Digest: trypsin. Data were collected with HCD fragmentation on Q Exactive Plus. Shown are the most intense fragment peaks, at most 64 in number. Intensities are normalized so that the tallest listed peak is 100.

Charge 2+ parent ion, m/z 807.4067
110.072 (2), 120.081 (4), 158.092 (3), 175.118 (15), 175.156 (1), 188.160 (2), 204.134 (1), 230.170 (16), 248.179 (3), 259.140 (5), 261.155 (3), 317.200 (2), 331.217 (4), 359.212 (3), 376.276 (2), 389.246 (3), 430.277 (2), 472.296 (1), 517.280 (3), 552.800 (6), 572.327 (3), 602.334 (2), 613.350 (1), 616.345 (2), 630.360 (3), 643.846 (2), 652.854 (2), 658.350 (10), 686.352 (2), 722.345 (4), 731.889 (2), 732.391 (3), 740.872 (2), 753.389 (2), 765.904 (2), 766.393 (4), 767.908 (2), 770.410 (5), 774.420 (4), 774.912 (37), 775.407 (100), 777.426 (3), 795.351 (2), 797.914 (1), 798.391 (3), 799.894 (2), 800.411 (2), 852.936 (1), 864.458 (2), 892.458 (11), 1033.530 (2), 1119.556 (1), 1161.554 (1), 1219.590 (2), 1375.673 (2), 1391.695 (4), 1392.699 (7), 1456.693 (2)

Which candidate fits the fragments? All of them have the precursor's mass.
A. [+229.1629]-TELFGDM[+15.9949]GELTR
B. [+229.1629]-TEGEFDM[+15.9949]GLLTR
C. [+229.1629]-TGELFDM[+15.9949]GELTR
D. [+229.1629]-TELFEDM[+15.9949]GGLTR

[+229.1629]-TGELFDM[+15.9949]GELTR, labeled C. For the b and y ions, the match counts are 6 for A, 4 for B, 8 for C and 3 for D.

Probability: 99%
Fragment matches: immonium F 120.081; y1-NH3 158.092; y1 175.118; intact tag 230.170; y2-NH3 259.140; b1 331.217; y3 389.246; b3 517.280; b4 630.360; y6-CH4SO 658.350; y6 722.345; precursor-CH4SO 2+ 775.407; b5 777.426; precursor-H2O 2+ 798.391; a6 864.458; b6 892.458; y9-CH4SO 1033.530; b9-CH4SO 1161.554; y11-CH4SO 1219.590